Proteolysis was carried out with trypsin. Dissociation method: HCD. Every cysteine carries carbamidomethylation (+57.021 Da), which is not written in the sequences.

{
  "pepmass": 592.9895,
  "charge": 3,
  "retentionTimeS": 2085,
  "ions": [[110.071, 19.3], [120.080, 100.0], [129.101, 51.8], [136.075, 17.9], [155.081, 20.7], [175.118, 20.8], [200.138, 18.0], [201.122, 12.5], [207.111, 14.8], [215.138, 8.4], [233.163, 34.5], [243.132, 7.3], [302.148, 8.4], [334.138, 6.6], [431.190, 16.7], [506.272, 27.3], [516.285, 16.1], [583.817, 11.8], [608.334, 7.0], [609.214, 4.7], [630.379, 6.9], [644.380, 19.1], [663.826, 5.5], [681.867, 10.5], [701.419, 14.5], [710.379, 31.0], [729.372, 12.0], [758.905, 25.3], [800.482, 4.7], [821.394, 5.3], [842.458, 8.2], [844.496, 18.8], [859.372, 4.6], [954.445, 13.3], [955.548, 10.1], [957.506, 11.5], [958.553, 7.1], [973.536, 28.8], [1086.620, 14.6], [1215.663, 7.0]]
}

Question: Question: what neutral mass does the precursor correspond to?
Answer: Evaluating 3 × (m/z − 1.00728) gives 1775.947 Da.

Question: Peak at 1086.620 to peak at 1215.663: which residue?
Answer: The residue matching the gap of 129.043 is glutamate (E), residue mass 129.043.

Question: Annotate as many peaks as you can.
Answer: 175.118: y1 | 516.285: y4 | 644.380: y5 | 844.496: y7 | 973.536: y8 | 1086.620: y9 | 1215.663: y10 | 608.334: y10^2 | 681.867: y11^2 | 710.379: y12^2 | 758.905: y13^2 | 506.272: y13^3 | 233.163: a2 | 155.081: PG internal | 201.122: TV internal | 215.138: EI-CO internal | 243.132: EI internal | 302.148: FPG internal | 334.138: GFE internal | 431.190: PGFE internal | 120.080: imm(F)

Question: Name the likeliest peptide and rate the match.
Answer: LFPGFEIETVKNNLR
Reliability: 99%
Competing matches: none